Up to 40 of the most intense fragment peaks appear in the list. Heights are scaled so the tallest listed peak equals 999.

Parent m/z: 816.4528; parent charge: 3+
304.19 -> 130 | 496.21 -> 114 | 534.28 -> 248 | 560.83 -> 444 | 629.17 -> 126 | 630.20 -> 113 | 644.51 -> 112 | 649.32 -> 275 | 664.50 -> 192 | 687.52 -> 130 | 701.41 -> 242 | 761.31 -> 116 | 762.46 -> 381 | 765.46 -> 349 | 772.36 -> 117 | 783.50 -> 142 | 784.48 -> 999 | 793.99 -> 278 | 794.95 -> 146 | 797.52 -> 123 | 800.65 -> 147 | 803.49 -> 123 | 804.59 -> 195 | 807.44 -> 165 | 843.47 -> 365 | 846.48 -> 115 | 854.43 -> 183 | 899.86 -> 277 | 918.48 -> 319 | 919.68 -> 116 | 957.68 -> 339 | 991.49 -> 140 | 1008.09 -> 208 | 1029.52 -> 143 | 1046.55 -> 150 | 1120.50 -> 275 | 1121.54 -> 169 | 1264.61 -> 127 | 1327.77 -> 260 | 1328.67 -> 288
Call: RLEAELAAHEPAIQGVLDTGK(tmt), 99%
Molecular formula: C104[13C]4H180N29[15N]O34
Mass error: -0.7 ppm
Explained intensity: 63%
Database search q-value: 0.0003
Protein: Spectrin alpha chain, non-erythrocytic 1 (SPTAN1, Q13813)
Protein positions: 1808-1828
Protein's organism: Homo sapiens
Order not shown by the fragments: R1-A7, P11-I13, G20-K21
Ions assigned: 534.28 (y3), 649.32 (y4), 762.46 (y5), 918.48 (y7), 1046.55 (y8), 1327.77 (y11), 664.50 (y11++), 797.52 (y13++), 783.50 (b7), 854.43 (b8), 991.49 (b9), 496.21 (b9++), 1120.50 (b10), 560.83 (b10++), 701.41 (b13++), 765.46 (b14++), 793.99 (b15++), 843.47 (b16++), 899.86 (b17++), 957.68 (b18++), 1008.09 (b19++), 1029.52 (y8-NH3), 1121.54 (b10 iso1)

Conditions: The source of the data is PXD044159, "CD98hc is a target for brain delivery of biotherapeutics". Biological source: Homo sapiens. Digestion protease: trypsin. Instrument: Orbitrap Fusion (fragmentation by CID). Low-resolution MS/MS; allow 0.5 m/z on fragment masses.